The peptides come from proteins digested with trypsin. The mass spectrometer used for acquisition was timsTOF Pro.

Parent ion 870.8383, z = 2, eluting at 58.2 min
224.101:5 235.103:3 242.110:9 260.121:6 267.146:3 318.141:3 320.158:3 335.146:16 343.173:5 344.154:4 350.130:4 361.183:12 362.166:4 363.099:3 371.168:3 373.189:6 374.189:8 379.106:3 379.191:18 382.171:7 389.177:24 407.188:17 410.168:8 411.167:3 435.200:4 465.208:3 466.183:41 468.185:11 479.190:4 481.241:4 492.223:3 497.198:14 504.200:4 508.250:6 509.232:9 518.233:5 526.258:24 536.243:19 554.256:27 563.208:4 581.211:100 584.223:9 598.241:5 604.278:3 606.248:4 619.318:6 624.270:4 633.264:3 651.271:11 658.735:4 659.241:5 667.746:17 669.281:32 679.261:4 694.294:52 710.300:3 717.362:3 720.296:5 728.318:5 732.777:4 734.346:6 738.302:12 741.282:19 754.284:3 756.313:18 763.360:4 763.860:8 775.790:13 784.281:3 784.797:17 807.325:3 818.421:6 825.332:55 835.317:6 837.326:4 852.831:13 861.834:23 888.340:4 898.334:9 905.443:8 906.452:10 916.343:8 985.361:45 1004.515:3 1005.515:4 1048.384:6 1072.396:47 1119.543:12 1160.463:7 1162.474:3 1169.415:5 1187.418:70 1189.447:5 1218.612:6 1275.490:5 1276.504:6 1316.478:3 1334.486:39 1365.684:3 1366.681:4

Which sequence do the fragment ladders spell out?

For precursor m/z 870.8383 and charge 2+: neutral mass 1739.662 Da.

Take water plus a proton (19.018) as the start and read the y series from the C-terminus:
y2 335.146: +316.128 = a gap that could be C(+57.02) + R
y3 466.183: +131.037 = M
y4 581.211: +115.028 = D
y5 694.294: +113.083 = L/I
y6 825.332: +131.038 = M
y7 985.361: +160.029 = C(+57.02)
y8 1072.396: +87.035 = S
y9 1187.418: +115.022 = D
y10 1334.486: +147.068 = F
From the end of the y ladder to the whole peptide (MH+): 406.18 = unidentified residues

b series, reading in from the N-terminus, initial value a proton (1.007):
b 260.121: +259.114 = a gap that could be C(+57.02) + V, or M + Q
b 407.188: +147.067 = F
b 554.256: +147.068 = F
b 669.281: +115.025 = D
b 756.313: +87.032 = S
b 916.343: +160.030 = C(+57.02)
b 1160.463: +244.120 = a gap that could be F + P, or L/I + M
b 1275.490: +115.027 = D
Interval from the last b ion to the full peptide (MH+ less H2O): 447.17 = unidentified residues

Sequence with mass gaps: <259.114>FFDSC(cam)MLDM<316.128>. L stands for leucine or isoleucine, which have the same mass.

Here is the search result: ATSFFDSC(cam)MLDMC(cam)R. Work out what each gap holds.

259.114: ATS, 259.117 by calculation
316.128: C(cam)R, 316.132 by calculation
Its calculated mass is 1739.678 Da, and the precursor gives 1739.662.

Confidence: secure
Fragment annotation: [(242.110, "b3-H2O"), (260.121, "b3"), (335.146, "y2"), (350.130, "int(FDS)"), (379.106, "int(SC(cam)M)"), (379.191, "a4"), (382.171, "int(SFF)"), (389.177, "b4-H2O"), (407.188, "b4"), (410.168, "int(FFD)"), (466.183, "y3"), (497.198, "int(SFFD)"), (526.258, "a5"), (536.243, "b5-H2O"), (554.256, "b5"), (581.211, "y4"), (651.271, "b6-H2O"), (658.735, "y10-H2O++"), (659.241, "y10-H2O++ M+1"), (667.746, "y10++"), (669.281, "b6"), (694.294, "y5"), (728.318, "a7"), (738.302, "b7-H2O"), (741.282, "y11++"), (756.313, "b7"), (775.790, "y12-H2O++"), (784.797, "y12++"), (807.325, "y6-H2O"), (825.332, "y6"), (835.317, "y13++"), (861.834, "prec-H2O++"), (888.340, "a8"), (898.334, "b8-H2O"), (916.343, "b8"), (985.361, "y7"), (1072.396, "y8"), (1160.463, "b10"), (1169.415, "y9-H2O"), (1187.418, "y9"), (1275.490, "b11"), (1316.478, "y10-H2O"), (1334.486, "y10")]
Looks chimeric with: VIC(cam)FVDVSTLNVEDK [z=2] - b3 373.189, b5 619.318, b6 734.346, y7 818.421, y8 905.443, y9 1004.515, y10 1119.543, y11 1218.612, y12 1365.684